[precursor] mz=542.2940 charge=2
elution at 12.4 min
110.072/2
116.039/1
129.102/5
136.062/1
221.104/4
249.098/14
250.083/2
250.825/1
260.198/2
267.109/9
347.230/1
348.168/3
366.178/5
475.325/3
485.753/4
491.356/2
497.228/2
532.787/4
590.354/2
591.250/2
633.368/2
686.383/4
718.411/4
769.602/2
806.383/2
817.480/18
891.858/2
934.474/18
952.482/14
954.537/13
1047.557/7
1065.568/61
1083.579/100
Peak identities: 260.198 y2 +KL; 347.230 y3 +S; 475.325 y4 +K; 590.354 y5 +D; 718.411 y6 +Q; 817.480 y7 +V; 954.537 y8 +H; 267.109 b2 +EH; 366.178 b3 +V; 952.482 b8; 249.098 b2-H2O; 348.168 b3-H2O; 591.250 b5-H2O; 806.383 b7-H2O; 934.474 b8-H2O; 1083.579 precursor; 110.072 H immonium
Top candidate: EHVQDKSKL
Estimated probability: 0.99
PTMs: none
Matched intensity: 68%
Bond coverage: 8 of 8
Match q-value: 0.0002
Observed mass: 1082.573 Da
Stretches of unproven order: none

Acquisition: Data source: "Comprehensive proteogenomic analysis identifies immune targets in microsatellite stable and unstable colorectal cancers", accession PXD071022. The analysed material came from Homo sapiens. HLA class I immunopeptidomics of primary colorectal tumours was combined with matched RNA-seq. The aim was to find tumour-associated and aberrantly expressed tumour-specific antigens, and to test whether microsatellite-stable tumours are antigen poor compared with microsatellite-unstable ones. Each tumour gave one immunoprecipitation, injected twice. Experimental condition: material: primary tumor tissue (colon); clinical group: colorectal adenocarcinoma; extract: HLA class I peptides (W6/32 immunoprecipitation). Proteolytic digestion was not part of the sample preparation. For these measurements the instrument was Orbitrap Ascend.